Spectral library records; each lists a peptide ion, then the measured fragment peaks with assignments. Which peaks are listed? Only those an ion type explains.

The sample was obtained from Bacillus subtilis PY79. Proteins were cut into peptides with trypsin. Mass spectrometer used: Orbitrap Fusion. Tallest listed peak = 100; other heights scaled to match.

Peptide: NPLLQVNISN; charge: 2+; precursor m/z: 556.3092
m/z = 133.061, height = 90, ion = y1;
m/z = 195.076, height = 29, ion = b2-NH3;
m/z = 203.066, height = 58, ion = y2-NH3;
m/z = 212.103, height = 47, ion = b2;
m/z = 220.093, height = 53, ion = y2;
m/z = 307.177, height = 24, ion = b3-H2O;
m/z = 308.161, height = 45, ion = b3-NH3;
m/z = 325.188, height = 100, ion = b3;
m/z = 438.272, height = 50, ion = b4;
m/z = 549.305, height = 28, ion = b5-NH3;
m/z = 566.331, height = 54, ion = b5;
m/z = 648.373, height = 25, ion = b6-NH3;
m/z = 665.400, height = 40, ion = b6
Confidence in the match: 99%

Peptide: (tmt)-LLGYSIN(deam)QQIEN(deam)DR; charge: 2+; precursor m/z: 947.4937
m/z = 101.071, height = 3, ion = immonium Q;
m/z = 112.087, height = 3, ion = immonium R-NH3;
m/z = 136.075, height = 16, ion = immonium Y;
m/z = 158.092, height = 7, ion = y1-NH3;
m/z = 175.119, height = 45, ion = y1;
m/z = 230.170, height = 100, ion = whole tag;
m/z = 244.093, height = 8, ion = internal N(deam)Q;
m/z = 257.125, height = 4, ion = internal QQ;
m/z = 273.119, height = 7, ion = y2-NH3;
m/z = 290.146, height = 56, ion = y2;
m/z = 315.260, height = 31, ion = a1;
m/z = 343.255, height = 47, ion = b1;
m/z = 372.152, height = 6, ion = internal N(deam)QQ;
m/z = 388.147, height = 3, ion = y3-NH3;
m/z = 405.173, height = 12, ion = y3;
m/z = 428.345, height = 5, ion = a2;
m/z = 456.339, height = 21, ion = b2;
m/z = 513.360, height = 24, ion = b3;
m/z = 534.217, height = 5, ion = y4;
m/z = 648.430, height = 15, ion = a4;
m/z = 676.424, height = 20, ion = b4;
m/z = 735.463, height = 6, ion = a5;
m/z = 745.447, height = 7, ion = b5-H2O;
m/z = 758.335, height = 3, ion = y6-NH3;
m/z = 763.456, height = 25, ion = b5;
m/z = 848.545, height = 4, ion = a6;
m/z = 858.531, height = 4, ion = b6-H2O;
m/z = 876.542, height = 9, ion = b6;
m/z = 885.408, height = 8, ion = y7-H2O;
m/z = 886.399, height = 27, ion = y7-NH3;
m/z = 903.418, height = 44, ion = y7;
m/z = 991.566, height = 15, ion = b7;
m/z = 1001.416, height = 4, ion = y8-NH3;
m/z = 1018.446, height = 14, ion = y8;
m/z = 1218.563, height = 4, ion = y10;
m/z = 1438.653, height = 5, ion = y12
Confidence in the match: 99%